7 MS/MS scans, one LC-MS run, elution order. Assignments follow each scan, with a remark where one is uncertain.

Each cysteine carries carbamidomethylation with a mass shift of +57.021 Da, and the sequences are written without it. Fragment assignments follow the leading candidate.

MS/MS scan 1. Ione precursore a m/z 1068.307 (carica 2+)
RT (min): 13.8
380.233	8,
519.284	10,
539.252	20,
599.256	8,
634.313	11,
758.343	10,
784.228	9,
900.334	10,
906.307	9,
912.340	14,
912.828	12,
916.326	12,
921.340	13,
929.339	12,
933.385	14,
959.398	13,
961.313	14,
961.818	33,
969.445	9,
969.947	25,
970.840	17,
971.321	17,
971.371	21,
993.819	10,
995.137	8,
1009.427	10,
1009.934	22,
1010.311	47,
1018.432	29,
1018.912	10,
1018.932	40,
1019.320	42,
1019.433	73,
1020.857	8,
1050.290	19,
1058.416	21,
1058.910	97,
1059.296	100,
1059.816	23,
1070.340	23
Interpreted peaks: 519.284 -> y4, 634.313 -> y5, 916.326 -> y7, 933.385 -> y8-H3PO4, 1019.320 -> precursor-H3PO4++, 1059.296 -> precursor-H2O++
Matches:
  EM(ox)S(ph)S(ph)DSEYDS(ph)DDDRTK: very low, 25%
  EM(ox)S(ph)SDS(ph)EYDS(ph)DDDRTK: very low, 15%
  EM(ox)SS(ph)DS(ph)EYDS(ph)DDDRTK: very low, 15%
  EM(ox)SS(ph)DSEY(ph)DS(ph)DDDRTK: very low, 5%
  other: low, 40%
The peaks do not settle the modification site.

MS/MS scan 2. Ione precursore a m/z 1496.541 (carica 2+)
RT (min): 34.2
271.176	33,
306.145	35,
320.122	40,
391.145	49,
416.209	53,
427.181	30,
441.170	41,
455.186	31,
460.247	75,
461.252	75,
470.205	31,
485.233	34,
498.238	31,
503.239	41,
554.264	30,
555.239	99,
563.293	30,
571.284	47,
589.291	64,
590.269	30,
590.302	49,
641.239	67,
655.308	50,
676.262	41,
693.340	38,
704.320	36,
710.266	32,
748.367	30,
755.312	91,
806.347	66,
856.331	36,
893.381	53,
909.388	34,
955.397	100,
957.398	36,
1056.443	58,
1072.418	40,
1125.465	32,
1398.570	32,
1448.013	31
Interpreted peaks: 460.247 -> y4, 589.291 -> y5, 704.320 -> y6, 416.209 -> b4, 503.239 -> b5, 590.269 -> b6, 806.347 -> b8, 893.381 -> b9, 1056.443 -> b10, 571.284 -> y5-H2O, 485.233 -> b5-H2O, 1125.465 -> b11-H2O, 391.145 -> internal SSTD
Matches:
  SISQSSTDSYSSAAS(ph)YTDS(ph)SDDETSPR as its M+1 isotope: very low, 20%
  SISQSSTDSYSSAASYT(ph)DS(ph)SDDETSPR as its M+1 isotope: very low, 10%
  SISQSSTDSYS(ph)SAASYTDS(ph)SDDETSPR as its M+1 isotope: very low, 5%
  SISQSSTDSYSSAASYTDS(ph)S(ph)DDETSPR as its M+1 isotope: very low, 5%
  other: low, 60%
The peaks do not settle the modification site.

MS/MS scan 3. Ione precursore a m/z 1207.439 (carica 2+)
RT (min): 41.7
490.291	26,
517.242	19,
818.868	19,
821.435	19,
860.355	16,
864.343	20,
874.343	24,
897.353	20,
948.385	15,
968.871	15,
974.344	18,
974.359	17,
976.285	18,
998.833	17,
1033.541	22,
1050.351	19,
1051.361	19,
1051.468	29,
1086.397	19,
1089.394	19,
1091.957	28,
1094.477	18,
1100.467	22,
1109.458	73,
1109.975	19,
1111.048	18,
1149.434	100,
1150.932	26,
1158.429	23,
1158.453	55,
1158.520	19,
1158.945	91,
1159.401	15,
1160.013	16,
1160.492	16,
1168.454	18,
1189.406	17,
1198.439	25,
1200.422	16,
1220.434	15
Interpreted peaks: nothing assigned
Matches: no confident match

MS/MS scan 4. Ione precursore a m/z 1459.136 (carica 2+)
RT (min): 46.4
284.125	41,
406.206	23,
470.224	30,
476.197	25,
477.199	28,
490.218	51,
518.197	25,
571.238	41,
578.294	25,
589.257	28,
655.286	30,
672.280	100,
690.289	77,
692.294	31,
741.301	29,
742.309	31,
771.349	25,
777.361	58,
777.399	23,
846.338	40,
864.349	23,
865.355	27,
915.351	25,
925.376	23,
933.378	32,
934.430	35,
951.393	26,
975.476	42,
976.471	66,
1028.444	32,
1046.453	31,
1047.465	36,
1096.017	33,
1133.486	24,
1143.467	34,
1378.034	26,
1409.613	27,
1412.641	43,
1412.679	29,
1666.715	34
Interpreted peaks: 490.218 -> y4, 777.361 -> y7, 975.476 -> y9, 589.257 -> b6, 284.125 -> b3-H2O, 571.238 -> b6-H2O, 672.280 -> b7-H3PO4, 846.338 -> b9-H3PO4, 933.378 -> b10-H3PO4, 1046.453 -> b11-H3PO4, 1133.486 -> b12-H3PO4, 1047.465 -> b11-H3PO4 isotope
Matches:
  N(deam)SVDTAT(ph)SSSLSTPSEPLSPTSSLGEER: low, 45%
  NSVDTATSSSLSTPSEPLS(ph)PTSSLGEER as its M+1 isotope: very low, 5%
  other: low, 50%

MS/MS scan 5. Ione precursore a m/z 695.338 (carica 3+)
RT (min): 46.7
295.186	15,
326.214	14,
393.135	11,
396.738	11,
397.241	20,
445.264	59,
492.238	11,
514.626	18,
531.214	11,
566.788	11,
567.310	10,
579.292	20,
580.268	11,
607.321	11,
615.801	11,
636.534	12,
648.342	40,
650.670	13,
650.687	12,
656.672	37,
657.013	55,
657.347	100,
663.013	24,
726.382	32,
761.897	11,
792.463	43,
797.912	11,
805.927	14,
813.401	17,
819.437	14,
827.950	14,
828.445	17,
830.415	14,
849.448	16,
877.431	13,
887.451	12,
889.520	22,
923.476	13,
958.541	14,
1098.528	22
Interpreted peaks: 792.463 -> y8, 396.738 -> y8++, 889.520 -> y9, 445.264 -> y9++, 579.292 -> y11++, 726.382 -> b7, 813.401 -> b8, 958.541 -> y10-H3PO4, 827.950 -> y17-H3PO4++, 607.321 -> b6-H2O, 828.445 -> y17-H3PO4++ isotope
Matches:
  PFSPPVTSNTS(ph)PPPAAPLAR: moderate, 75%
  PFSPPVTSNT(ph)SPPPAAPLAR: very low, 5%
  other: very low, 20%
The peaks do not settle the modification site.

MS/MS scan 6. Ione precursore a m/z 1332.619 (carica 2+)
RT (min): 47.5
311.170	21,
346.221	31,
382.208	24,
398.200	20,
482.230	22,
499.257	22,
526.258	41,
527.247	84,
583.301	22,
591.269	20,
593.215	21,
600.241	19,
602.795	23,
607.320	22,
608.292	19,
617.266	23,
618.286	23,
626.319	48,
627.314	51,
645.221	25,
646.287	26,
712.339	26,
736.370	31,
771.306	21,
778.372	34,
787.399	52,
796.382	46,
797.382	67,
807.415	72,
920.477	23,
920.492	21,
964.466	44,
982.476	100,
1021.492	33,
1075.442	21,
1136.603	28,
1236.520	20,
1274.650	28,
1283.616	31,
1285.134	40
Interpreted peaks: 736.370 -> y7, 807.415 -> y8, 920.492 -> y9, 527.247 -> b5, 626.319 -> b6, 982.476 -> b10, 608.292 -> b6-H2O, 796.382 -> b8-H2O, 797.382 -> b8-NH3, 964.466 -> b10-H2O, 1283.616 -> precursor-H3PO4++
Matches:
  TPNN(deam)VVSTPAPSPDAS(ph)QLASSLSSQK: very low, 30%
  TPN(deam)NVVSTPAPSPDAS(ph)QLASSLSSQK: very low, 30%
  other: low, 40%

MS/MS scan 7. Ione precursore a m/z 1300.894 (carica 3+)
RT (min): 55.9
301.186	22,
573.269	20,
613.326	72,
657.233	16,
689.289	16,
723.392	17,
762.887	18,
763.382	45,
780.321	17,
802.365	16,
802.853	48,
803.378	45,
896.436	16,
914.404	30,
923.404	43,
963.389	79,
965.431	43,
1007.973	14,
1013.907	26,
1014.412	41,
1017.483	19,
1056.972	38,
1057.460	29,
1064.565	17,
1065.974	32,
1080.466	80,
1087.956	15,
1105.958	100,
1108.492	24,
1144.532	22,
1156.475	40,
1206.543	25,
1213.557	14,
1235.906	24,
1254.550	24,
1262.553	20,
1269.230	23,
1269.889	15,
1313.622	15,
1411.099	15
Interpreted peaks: 301.186 -> y3, 613.326 -> y7, 780.321 -> y8, 1144.532 -> y12, 802.853 -> y16++, 963.389 -> y19++, 1013.907 -> y20++, 1105.958 -> y22++, 1156.475 -> y23++, 1254.550 -> y25++, 1411.099 -> y28++, 689.289 -> b7, 802.365 -> b8, 965.431 -> b9, 1080.466 -> b10, 1213.557 -> y13-H3PO4, 914.404 -> y19-H3PO4++, 1056.972 -> y22-H3PO4++, 1014.412 -> y20++ isotope
Matches:
  AMVADNSLYDPESPVTPSTPGS(ph)PPVS(ph)PGPLS(ph)PGGTPGK: moderate, 80%
  other: very low, 20%

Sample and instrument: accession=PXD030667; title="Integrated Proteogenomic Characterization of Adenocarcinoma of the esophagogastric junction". The analysed material came from Homo sapiens. The peptides come from proteins digested with trypsin. The data come from autoflex.